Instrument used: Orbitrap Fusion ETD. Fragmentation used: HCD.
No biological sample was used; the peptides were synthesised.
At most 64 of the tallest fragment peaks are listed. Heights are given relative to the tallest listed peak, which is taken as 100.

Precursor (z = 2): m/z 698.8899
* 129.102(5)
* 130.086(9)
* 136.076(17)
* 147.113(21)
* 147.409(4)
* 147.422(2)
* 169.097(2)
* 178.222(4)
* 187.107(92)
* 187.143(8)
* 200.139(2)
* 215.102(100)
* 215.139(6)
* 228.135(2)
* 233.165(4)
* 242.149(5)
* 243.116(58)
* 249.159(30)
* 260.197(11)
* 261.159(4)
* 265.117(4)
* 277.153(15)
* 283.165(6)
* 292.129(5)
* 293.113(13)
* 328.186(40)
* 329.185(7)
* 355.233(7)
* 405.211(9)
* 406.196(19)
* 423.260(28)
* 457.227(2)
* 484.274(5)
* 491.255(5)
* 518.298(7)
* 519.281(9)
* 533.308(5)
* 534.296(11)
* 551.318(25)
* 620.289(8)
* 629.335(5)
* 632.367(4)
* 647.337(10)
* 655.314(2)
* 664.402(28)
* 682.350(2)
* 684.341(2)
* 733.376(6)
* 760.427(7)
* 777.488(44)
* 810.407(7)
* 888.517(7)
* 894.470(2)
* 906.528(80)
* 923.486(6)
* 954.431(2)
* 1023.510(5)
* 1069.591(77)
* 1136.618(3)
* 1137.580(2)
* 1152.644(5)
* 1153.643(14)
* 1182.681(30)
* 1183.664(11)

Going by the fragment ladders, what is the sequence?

Precursor: m/z 698.8899; charge: 2+; neutral mass: 1395.765 Da.

We read the y series from the C-terminus, starting from water plus a proton (19.018):
y1 147.113: +128.095 = K
y2 260.197: +113.084 = L/I
y3 423.260: +163.063 = Y
y4 551.318: +128.058 = Q
y5 664.402: +113.084 = L/I
y6 777.488: +113.086 = L/I
y7 906.528: +129.040 = E
y8 1069.591: +163.063 = Y
y9 1182.681: +113.090 = L/I
Going from the last y ion to the whole peptide (MH+): 214.09 = perhaps D + V (order unknown)

b ladder, starting at 1.007 for a proton, read from the N-terminus:
b2 215.102: +214.095 = perhaps D + V (order unknown)
b3 328.186: +113.084 = L/I
b4 491.255: +163.069 = Y
b5 620.289: +129.034 = E
b6 733.376: +113.087 = L/I
b(n) 1137.580: +404.204 = unidentified residues
Spacing between the final b ion and MH+ minus water: 241.18 = perhaps K + L/I (order unknown)

Result: [214.095]LYELLQYLK, incomplete where a mass is shown. Read L as L or I.

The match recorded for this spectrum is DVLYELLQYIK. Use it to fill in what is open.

214.095 Da is DV, whose residues add up to 214.095.
The peptide's calculated mass is 1395.765 Da.

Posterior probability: 0.99
Identified fragments: y1-H2O (129.102), y1-NH3 (130.086), imm(Y) (136.076), y1 (147.113), a2 (187.107), b2 (215.102), int(LQ) (242.149), int(LY-CO) (249.159), y2 (260.197), int(YE-CO) (265.117), int(LY) (277.153), int(QY) (292.129), int(YE) (293.113), b3 (328.186), b3 iso1 (329.185), int(LLQ) (355.233), int(LQY) (405.211), int(LYE) (406.196), y3 (423.260), int(ELLQ) (484.274), b4 (491.255), int(LLQY) (518.298), int(LYEL) (519.281), y4-H2O (533.308), y4-NH3 (534.296), y4 (551.318), b5 (620.289), y10-H2O++ (632.367), y5 (664.402), b6 (733.376), y6 (777.488), y7-H2O (888.517), y7 (906.528), y8 (1069.591), b9 (1137.580), y9 (1182.681)